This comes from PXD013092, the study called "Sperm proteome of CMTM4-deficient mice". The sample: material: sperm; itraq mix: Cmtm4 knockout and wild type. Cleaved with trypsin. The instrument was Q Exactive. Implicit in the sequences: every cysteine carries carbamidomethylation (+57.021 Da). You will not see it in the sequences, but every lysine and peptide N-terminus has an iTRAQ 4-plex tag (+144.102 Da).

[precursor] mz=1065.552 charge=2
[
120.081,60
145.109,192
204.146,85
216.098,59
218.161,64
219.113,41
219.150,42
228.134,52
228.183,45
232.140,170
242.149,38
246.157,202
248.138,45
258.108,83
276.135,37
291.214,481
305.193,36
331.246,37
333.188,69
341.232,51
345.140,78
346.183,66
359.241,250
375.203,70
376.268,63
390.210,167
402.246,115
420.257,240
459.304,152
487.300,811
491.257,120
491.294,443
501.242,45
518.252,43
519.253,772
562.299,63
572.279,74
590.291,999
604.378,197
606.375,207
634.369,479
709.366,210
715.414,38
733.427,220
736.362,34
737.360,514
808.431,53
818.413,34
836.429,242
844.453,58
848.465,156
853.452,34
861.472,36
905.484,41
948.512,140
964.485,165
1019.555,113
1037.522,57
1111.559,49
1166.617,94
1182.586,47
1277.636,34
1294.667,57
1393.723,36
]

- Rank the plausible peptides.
    STGEAFVQFASQEIAEK (0.99)

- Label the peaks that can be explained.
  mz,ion
291.214,y1
420.257,y2
491.294,y3
604.378,y4
733.427,y5
861.472,y6
948.512,y7
1019.555,y8
1166.617,y9
1294.667,y10
1393.723,y11
232.140,b1
333.188,b2
390.210,b3
519.253,b4
590.291,b5
737.360,b6
836.429,b7
964.485,b8
1111.559,b9
1182.586,b10
402.246,y2-H2O
715.414,y5-H2O
844.453,y6-NH3
1277.636,y10-NH3
501.242,b4-H2O
572.279,b5-H2O
818.413,b7-H2O
204.146,a1
305.193,a2
491.257,a4
562.299,a5
709.366,a6
808.431,a7
216.098,int. SQ
219.113,int. AF
228.134,int. VQ
248.138,int. QF-CO
258.108,int. QE
276.135,int. QF
345.140,int. SQE
375.203,int. FVQ
120.081,Imm-F
145.109,intact tag

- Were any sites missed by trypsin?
  The peptide contains none.